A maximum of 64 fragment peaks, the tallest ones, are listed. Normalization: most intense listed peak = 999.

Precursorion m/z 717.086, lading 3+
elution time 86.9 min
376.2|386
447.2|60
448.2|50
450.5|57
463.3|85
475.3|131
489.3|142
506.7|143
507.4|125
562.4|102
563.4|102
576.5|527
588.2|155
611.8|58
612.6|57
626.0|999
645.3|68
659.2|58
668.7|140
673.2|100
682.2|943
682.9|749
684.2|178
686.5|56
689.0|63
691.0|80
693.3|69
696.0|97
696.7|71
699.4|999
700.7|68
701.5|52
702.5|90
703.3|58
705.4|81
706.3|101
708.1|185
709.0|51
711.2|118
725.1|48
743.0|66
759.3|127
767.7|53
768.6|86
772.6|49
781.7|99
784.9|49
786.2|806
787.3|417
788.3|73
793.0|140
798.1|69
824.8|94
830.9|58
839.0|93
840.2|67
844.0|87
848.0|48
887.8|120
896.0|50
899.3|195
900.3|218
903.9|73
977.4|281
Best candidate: [TMT6plex]-LGPAAEMDHVIPLLSK[TMT6plex] (near certain, 99%)
Mods: a TMT 6/10/11-plex tag on the N-terminus and a TMT 6/10/11-plex tag on K16; Elemental formula: C92[13C]8H167N21[15N]2O26S; Monoisotopic mass: 2148.2382 Da; Matched intensity: 40%; Protein match: Kalirin (Kalrn, A2CG49); Protein's organism: Mus musculus; Order taken from the database: G2-I11, P12-L14
Ions assigned: 626.0 y9²⁺ or b10²⁺; 682.2 b11²⁺; 786.2 y5; 576.5 b9²⁺ or y3; 376.2 y1; 899.3 b7 or y6; 887.8 b15²⁺; 711.2 parent-H2O³⁺; 673.2 b11-H2O²⁺; 844.0 b14²⁺; 463.3 y2; 903.9 y15²⁺

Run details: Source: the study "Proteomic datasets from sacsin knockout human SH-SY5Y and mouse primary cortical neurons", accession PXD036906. Derived from Mus musculus. enzyme=trypsin. The peptide ions were fragmented by CID. Fragment m/z values are accurate only to about 0.5.